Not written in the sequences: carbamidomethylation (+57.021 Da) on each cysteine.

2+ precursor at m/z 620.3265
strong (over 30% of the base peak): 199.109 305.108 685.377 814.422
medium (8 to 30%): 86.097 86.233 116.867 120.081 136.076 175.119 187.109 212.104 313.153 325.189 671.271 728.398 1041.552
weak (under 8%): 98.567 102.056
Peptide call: TPNLEPGAWVR
Certainty: firm
Mods: none; Monoisotopic mass: 1238.6408 Da; Precursor mass error: -1.9 ppm; Backbone bonds with an ion: 5 of 10; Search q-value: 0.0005; From protein: Transcription elongation factor SPT5 (SMACR_07456, A0A8S8ZBN5); Measured neutral mass: 1238.638 Da; Residues whose order the peaks leave open: T1-P2, P6-V10
Annotated peaks: 685.377 -> y6, 814.422 -> y7, 199.109 -> b2, 212.104 -> PN internal, 86.097 -> imm L/I, 175.119 -> y1, 1041.552 -> y9, 325.189 -> PNL internal, 313.153 -> b3, 102.056 -> imm E

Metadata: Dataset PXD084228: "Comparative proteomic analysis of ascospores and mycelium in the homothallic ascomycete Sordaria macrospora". The sample comes from Sordaria macrospora. Sample conditions: genotype: wild type; medium: SWG medium. Peptides were produced with trypsin as the protease. Spectra were recorded on Q Exactive HF using HCD fragmentation.